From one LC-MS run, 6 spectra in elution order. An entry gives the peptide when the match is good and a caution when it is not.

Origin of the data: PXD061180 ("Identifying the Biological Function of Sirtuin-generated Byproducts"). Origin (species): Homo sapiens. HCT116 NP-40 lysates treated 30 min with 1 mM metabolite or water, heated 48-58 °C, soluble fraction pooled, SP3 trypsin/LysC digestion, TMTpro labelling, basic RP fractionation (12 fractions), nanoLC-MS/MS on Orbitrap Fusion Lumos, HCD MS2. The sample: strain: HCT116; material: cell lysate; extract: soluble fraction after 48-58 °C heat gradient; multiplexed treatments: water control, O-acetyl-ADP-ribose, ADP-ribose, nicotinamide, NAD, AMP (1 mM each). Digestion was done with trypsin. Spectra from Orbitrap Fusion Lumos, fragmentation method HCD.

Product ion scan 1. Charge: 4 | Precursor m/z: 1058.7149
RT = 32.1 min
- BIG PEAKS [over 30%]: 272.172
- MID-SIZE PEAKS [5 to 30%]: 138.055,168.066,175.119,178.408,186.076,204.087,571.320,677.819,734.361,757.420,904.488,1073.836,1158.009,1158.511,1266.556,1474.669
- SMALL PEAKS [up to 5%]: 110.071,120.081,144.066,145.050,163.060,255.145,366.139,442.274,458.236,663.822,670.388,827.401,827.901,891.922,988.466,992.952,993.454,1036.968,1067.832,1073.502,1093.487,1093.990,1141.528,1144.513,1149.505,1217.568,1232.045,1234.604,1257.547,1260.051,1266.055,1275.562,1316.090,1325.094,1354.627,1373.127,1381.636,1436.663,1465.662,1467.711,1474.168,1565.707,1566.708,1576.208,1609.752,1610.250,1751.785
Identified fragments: nothing assigned
Match: unknown

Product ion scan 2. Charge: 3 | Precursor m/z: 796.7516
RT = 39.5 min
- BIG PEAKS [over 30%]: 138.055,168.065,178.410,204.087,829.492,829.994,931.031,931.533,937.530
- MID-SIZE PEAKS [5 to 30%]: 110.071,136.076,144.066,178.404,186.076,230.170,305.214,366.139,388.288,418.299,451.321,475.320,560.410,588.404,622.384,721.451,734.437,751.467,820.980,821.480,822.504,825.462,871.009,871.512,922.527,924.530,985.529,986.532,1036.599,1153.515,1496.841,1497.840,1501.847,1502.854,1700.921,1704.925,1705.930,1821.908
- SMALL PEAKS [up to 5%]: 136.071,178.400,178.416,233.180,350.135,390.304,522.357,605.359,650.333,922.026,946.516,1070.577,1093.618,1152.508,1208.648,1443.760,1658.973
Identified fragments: y(1) at 451.32; y(3) at 622.38; y(4) at 721.45; y(7) at 1070.58; b(1) at 418.30; b(2) at 475.32; b(3) at 588.40; b(4) at 751.47; b(5) at 822.50; b(6) at 937.53; b(7) at 1036.60; b(8) at 1093.62; y(3)-NH3 at 605.36; a(1) at 390.30; a(3) at 560.41; ox HexNAc fragment at 138.06; ox HexNAc fragment at 144.07; ox HexNAc-2H2O at 168.07; ox HexNAc-H2O at 186.08; ox HexNAc at 204.09; ox HexHexNAc at 366.14; Y0++ at 829.49; Y1++ at 931.03; internal YAD at 350.14; immonium Y at 136.08; cleaved tag at 305.21; Y0++ isotope at 829.99; Y1++ isotope at 931.53
Match: (tmtpro)-LGIYADVGN(HexNAc2Hex2)K(tmtpro) (probable)
Residues whose order the peaks leave open: none

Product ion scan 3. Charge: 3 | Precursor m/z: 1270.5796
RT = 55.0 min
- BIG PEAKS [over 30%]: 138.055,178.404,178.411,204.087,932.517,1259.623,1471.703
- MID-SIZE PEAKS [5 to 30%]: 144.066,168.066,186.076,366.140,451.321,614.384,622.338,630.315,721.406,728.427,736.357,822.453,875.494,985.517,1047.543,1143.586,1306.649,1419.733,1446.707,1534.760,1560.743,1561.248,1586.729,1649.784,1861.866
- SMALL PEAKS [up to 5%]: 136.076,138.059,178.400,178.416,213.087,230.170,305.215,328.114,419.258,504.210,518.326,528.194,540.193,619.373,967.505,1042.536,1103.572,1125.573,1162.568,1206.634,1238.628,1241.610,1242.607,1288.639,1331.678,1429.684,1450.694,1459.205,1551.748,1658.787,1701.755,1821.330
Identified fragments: y(1) at 451.32; y(2) at 614.38; y(3) at 728.43; y(4) at 875.49; y(5) at 932.52; y(6) at 1047.54; y(7) at 1162.57; y(8) at 1259.62; y(8)++ at 630.32; y(10) at 1471.70; y(10)++ at 736.36; y(11) at 1586.73; y(12) at 1701.76; b(1) at 419.26; b(2) at 518.33; b(3) at 619.37; b(7) at 1103.57; b(9) at 1331.68; b(10) at 1446.71; b(12) at 1658.79; y(8)-H2O at 1241.61; y(8)-NH3 at 1242.61; b(10)-NH3 at 1429.68; ox HexNAc fragment at 138.06; ox HexNAc fragment at 144.07; ox HexNAc-2H2O at 168.07; ox HexNAc-H2O at 186.08; ox HexNAc at 204.09; ox HexHexNAc at 366.14; ox Hex2HexNAc at 528.19; Y0++ at 1459.21; Y1++ at 1560.74; internal DP at 213.09; internal DDP at 328.11; internal PDPDD at 540.19; immonium Y at 136.08; cleaved tag at 305.22; Y1++ isotope at 1561.25
Match: (tmtpro)-N(HexNAc2Hex3)VTYGTYLDDPDPDDGFNYK(tmtpro) (probable)
Residues whose order the peaks leave open: Y4-Y7, P11-D12

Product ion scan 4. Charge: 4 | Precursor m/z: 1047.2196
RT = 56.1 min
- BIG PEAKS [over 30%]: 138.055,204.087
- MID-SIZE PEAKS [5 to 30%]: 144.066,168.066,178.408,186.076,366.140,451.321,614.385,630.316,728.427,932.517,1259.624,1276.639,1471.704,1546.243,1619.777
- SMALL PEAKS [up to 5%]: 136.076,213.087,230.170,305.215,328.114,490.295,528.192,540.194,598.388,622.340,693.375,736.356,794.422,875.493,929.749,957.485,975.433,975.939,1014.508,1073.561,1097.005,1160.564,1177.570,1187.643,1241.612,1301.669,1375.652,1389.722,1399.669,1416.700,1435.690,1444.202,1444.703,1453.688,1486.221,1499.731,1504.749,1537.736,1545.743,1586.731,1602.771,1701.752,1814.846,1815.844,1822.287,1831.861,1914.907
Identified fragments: y(1) at 451.32; y(2) at 614.39; y(3) at 728.43; y(4) at 875.49; y(5) at 932.52; y(8) at 1259.62; y(8)++ at 630.32; y(10) at 1471.70; y(10)++ at 736.36; y(11) at 1586.73; y(12) at 1701.75; y(13) at 1814.85; b(2) at 490.30; b(7) at 1073.56; b(9) at 1301.67; b(10) at 1416.70; y(8)-H2O at 1241.61; y(10)-H2O at 1453.69; b(10)-NH3 at 1399.67; ox HexNAc fragment at 138.06; ox HexNAc fragment at 144.07; ox HexNAc-2H2O at 168.07; ox HexNAc-H2O at 186.08; ox HexNAc at 204.09; ox HexHexNAc at 366.14; ox Hex2HexNAc at 528.19; Y0++ at 1444.20; Y1++ at 1545.74; internal DP at 213.09; internal DDP at 328.11; internal PDPDD at 540.19; immonium Y at 136.08; cleaved tag at 305.22; Y0++ isotope at 1444.70; y(13) isotope at 1815.84
Match: (tmtpro)-N(HexNAc4Hex3)ATYGYVLDDPDPDDGFNYK(tmtpro) (probable)
Residues whose order the peaks leave open: N1-A2, T3-V7, P11-D12, P13-D15

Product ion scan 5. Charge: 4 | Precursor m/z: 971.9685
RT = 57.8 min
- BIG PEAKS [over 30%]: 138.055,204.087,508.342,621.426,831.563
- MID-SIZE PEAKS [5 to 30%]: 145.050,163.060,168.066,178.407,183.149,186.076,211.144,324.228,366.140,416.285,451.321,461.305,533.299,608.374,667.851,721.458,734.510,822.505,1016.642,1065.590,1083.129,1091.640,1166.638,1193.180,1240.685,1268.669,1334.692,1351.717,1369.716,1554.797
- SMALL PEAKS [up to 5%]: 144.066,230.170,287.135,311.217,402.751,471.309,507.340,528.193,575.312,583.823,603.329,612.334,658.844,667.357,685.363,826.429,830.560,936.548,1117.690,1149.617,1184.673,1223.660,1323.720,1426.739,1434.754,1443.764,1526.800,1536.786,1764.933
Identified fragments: y(1) at 451.32; y(2) at 508.34; y(3) at 621.43; y(3)++ at 311.22; y(4) at 734.51; y(5) at 831.56; y(5)++ at 416.29; y(7) at 1016.64; y(8) at 1117.69; b(2) at 461.31; b(3) at 608.37; b(4) at 721.46; b(5) at 822.51; b(6) at 936.55; b(7) at 1065.59; b(8) at 1166.64; b(9) at 1223.66; b(10) at 1351.72; b(8)-NH3 at 1149.62; b(10)-NH3 at 1334.69; a(10) at 1323.72; ox HexNAc fragment at 138.06; ox HexNAc fragment at 144.07; ox HexNAc-2H2O at 168.07; ox HexNAc-H2O at 186.08; ox HexNAc at 204.09; ox HexHexNAc at 366.14; ox Hex2HexNAc at 528.19; Y0++ at 1091.64; Y1++ at 1193.18; internal PL-CO at 183.15; internal PL at 211.14; internal TGQ at 287.14; internal PLI at 324.23
Match: (tmtpro)-GVFITN(HexNAc2Hex8)ETGQPLIGK(tmtpro) (probable)
Residues whose order the peaks leave open: G1-V2

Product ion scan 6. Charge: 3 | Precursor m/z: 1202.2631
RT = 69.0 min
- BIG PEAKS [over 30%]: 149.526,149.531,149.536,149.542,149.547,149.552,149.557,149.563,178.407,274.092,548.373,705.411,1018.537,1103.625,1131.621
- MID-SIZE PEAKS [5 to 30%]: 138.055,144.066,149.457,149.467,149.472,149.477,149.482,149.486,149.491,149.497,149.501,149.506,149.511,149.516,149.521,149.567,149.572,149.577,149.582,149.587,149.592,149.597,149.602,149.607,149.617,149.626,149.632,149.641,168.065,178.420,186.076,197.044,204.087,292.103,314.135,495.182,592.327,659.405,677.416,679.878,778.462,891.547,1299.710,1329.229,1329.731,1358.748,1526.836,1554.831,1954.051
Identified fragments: y(2) at 548.37; y(3) at 677.42; y(4) at 778.46; y(5) at 891.55; y(7) at 1103.63; y(10) at 1358.75; y(10)++ at 679.88; y(12) at 1526.84; b(3) at 592.33; b(4) at 705.41; b(7) at 1018.54; b(8) at 1131.62; b(10) at 1299.71; b(13) at 1554.83; y(3)-H2O at 659.41; ox HexNAc fragment at 138.06; ox HexNAc fragment at 144.07; ox HexNAc-2H2O at 168.07; ox HexNAc-H2O at 186.08; ox HexNAc at 204.09; ox NeuAc-H2O at 274.09; ox NeuAc at 292.10; Y0++ at 1329.23; internal PTD at 314.14; Y0++ isotope at 1329.73
Match: (tmtpro)-SEALPTDLPAPSAPDLTEPK(tmtpro) plus O-linked sugar of composition HexNAc1Hex1NeuAc2 (+947.323 Da), site not determined (probable)